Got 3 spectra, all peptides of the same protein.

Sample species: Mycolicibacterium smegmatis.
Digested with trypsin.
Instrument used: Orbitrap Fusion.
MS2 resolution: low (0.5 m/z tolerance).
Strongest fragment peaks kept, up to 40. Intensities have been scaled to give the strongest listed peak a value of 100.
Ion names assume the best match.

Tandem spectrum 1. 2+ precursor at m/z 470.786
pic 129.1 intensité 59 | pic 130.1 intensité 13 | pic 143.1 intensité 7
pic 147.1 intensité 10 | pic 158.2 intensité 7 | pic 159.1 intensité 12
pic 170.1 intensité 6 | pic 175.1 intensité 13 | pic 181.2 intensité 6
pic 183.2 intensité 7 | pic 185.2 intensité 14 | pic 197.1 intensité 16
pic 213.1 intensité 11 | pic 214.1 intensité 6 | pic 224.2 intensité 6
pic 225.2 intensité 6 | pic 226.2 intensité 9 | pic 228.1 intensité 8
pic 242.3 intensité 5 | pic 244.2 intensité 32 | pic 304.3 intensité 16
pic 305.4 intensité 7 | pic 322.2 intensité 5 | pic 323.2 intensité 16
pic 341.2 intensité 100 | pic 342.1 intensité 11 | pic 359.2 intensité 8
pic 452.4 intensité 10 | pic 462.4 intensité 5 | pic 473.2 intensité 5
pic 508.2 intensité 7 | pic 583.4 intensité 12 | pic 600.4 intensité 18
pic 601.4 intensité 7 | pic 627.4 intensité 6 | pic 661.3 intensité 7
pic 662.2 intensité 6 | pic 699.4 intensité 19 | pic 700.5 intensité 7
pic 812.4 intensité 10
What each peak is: 341.2 y3 or b3; 129.1 y1-H2O; 244.2 y2; 699.4 y6; 600.4 y5 or b5; 323.2 b3-H2O or y3-H2O; 583.4 b5-NH3; 452.4 b4-NH3; 812.4 y7; 147.1 y1; 226.2 y2-H2O or b4-H2O 2+; 700.5 y6 isotope; 225.2 b2-NH3; 224.2 b2-H2O; 242.3 b2
Suggested sequence: KIVQMPPK (confident)

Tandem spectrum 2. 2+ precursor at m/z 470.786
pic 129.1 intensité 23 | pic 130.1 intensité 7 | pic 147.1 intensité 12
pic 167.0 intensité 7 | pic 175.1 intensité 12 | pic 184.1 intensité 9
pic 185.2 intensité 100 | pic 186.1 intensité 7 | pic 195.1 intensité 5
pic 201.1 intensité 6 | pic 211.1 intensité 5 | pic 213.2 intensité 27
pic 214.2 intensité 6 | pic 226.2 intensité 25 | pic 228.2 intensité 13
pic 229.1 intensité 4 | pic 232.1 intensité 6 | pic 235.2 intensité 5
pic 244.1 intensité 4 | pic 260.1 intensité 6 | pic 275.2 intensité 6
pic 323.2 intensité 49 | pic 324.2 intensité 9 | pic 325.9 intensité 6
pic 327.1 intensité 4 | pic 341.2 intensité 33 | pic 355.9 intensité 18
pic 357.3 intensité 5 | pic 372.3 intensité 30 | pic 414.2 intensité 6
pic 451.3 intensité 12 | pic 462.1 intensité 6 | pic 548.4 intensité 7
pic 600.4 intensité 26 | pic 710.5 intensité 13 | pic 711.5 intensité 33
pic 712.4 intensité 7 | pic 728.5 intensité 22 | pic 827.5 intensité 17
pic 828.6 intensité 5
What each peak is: 185.2 a2; 323.2 b3-H2O; 341.2 b3; 372.3 y3; 213.2 b2; 600.4 y5; 129.1 y1-H2O; 728.5 y6; 827.5 y7; 710.5 y6-H2O; 451.3 y4-H2O; 147.1 y1; 275.2 y2; 414.2 y7 2+; 235.2 y4 2+; 195.1 b2-H2O; 828.6 y7 isotope
Suggested sequence: IVQMPPKK (confident)

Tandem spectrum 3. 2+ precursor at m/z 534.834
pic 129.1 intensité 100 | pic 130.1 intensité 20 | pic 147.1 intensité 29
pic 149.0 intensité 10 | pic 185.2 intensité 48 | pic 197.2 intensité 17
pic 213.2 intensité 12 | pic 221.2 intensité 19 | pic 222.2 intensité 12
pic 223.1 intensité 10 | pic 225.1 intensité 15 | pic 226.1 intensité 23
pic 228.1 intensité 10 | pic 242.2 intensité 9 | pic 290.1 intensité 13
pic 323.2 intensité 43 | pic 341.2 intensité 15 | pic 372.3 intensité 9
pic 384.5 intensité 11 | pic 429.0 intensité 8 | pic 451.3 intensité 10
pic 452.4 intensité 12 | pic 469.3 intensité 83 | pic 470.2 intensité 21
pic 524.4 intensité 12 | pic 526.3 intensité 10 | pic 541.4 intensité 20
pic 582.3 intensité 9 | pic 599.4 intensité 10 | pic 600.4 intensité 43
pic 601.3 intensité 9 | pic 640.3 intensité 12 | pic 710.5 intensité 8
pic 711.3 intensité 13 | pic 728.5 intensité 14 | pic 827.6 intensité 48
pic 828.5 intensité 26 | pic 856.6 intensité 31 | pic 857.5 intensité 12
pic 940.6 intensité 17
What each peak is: 129.1 y1-H2O; 469.3 y4; 827.6 y7; 323.2 b3-H2O; 600.4 y5; 147.1 y1; 828.5 y7 isotope; 470.2 y4 isotope; 940.6 y8; 225.1 b2-NH3; 341.2 b3; 728.5 y6; 711.3 y6-NH3; 452.4 b4-NH3 or y4-NH3; 451.3 b4-H2O; 601.3 y5 isotope; 372.3 y3; 242.2 b2
Suggested sequence: KIVQMPPKK (confident)

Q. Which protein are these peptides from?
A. Propionyl-CoA carboxylase beta chain (MSMEG_1813, A0QTE7).

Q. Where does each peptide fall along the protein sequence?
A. KIVQMPPK (528-535), KIVQMPPKK (528-536), IVQMPPKK (529-536).

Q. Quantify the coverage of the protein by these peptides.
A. A total of 9 of 542 residues (2%).